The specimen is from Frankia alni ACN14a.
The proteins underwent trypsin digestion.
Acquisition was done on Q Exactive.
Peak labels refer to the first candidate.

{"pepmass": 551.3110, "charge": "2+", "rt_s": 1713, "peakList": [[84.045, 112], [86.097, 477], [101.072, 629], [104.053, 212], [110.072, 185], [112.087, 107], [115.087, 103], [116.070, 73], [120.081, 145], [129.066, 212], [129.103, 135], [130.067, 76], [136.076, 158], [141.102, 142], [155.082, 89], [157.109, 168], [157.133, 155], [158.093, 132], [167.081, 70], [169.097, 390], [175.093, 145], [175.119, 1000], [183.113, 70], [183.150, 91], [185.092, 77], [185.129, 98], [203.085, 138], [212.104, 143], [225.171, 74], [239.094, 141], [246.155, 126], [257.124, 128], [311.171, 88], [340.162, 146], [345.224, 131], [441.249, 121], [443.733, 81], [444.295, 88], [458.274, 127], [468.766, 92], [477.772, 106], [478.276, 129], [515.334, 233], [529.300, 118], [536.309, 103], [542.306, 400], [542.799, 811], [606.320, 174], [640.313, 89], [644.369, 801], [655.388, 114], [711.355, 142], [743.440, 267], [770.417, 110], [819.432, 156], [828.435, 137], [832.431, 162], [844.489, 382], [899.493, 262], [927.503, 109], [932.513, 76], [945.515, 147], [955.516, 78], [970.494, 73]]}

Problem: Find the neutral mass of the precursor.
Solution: Computed: 1100.607 Da. Method: (m/z − 1.00728) × 2.

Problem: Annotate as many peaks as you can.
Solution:
175.119 y1
832.431 y7
945.515 y8
458.274 b4
828.435 b7
927.503 b8
157.109 y1-H2O
158.093 y1-NH3
441.249 b4-NH3
542.306 precursor-H2O²⁺
542.799 precursor-NH3²⁺
86.097 immonium L/I
112.087 immonium R-NH3

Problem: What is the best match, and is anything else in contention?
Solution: RITSWPSVR (firm, 99%)

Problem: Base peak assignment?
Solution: Assignment for m/z 175.119: y1, i.e. the last residue (R), charge 1+.

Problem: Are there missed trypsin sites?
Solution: Cleavage was missed after R1, for a total of 1.

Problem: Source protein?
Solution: Intracellular proteinase with glutamine amidotransferase-like domain (Partial match) (FRAAL5336, Q0REY3), residues 129 to 137.

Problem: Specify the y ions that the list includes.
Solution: y1, y7 and y8.